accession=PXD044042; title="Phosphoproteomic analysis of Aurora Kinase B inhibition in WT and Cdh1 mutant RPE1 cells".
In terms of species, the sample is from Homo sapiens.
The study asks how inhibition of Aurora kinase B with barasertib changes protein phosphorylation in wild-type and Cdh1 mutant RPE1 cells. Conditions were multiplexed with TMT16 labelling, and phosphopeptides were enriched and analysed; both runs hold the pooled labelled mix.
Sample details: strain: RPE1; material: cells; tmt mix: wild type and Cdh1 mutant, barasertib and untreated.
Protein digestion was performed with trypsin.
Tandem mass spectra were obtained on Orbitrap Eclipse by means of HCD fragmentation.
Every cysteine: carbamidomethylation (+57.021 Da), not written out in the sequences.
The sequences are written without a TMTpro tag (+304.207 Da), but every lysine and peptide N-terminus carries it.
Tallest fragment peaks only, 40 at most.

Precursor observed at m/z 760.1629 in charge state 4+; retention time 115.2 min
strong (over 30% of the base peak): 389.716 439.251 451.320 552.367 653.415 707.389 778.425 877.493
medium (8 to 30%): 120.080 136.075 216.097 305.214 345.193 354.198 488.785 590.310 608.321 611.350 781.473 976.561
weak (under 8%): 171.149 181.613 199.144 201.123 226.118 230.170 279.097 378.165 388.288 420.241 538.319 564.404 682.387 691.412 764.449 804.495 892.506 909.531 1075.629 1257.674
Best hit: DSTVAVVVYDITNVNSFQQTTK, probability 99%
Formula: C122[13C]14H219N29[15N]4O44
Error: -1.3 ppm
Bond coverage: 13 of 21
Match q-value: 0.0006
Protein's organism: Homo sapiens
Precursor neutral mass: 3036.622 Da
Peak assignments: 120.08 is imm F, 136.08 is imm Y, 171.15 is int(VV-CO), 199.14 is int(VV), 201.12 is int(TV), 216.10 is int(TN), 279.10 is int(YD), 305.21 is cleaved tag, 378.17 is int(VYD), 420.24 is b1, 451.32 is y1, 552.37 is y2, 590.31 is b3-H2O, 608.32 is b3, 653.42 is y3, 707.39 is b4, 764.45 is y4-NH3, 778.43 is b5, 781.47 is y4, 877.49 is b6, 892.51 is y5-NH3, 909.53 is y5, 976.56 is b7, 1075.63 is b8, 1257.67 is y8